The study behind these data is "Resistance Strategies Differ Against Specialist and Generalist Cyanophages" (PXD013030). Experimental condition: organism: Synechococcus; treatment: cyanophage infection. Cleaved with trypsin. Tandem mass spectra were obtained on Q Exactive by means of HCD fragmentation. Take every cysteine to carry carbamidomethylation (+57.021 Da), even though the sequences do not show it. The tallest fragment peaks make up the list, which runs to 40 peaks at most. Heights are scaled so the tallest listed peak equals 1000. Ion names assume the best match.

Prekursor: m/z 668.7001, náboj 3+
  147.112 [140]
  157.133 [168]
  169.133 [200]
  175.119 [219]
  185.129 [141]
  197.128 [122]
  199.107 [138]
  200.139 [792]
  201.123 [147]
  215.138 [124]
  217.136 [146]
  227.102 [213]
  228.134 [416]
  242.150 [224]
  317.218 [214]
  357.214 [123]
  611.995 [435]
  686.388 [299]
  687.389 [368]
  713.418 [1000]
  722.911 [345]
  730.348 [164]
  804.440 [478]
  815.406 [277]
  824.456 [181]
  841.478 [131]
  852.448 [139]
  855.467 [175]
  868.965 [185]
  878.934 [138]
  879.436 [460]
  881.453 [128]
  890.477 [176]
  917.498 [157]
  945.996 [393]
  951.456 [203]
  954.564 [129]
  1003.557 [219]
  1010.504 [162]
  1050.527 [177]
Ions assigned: no assignments
Plausible peptides: unassigned
Measured neutral mass: 2003.078 Da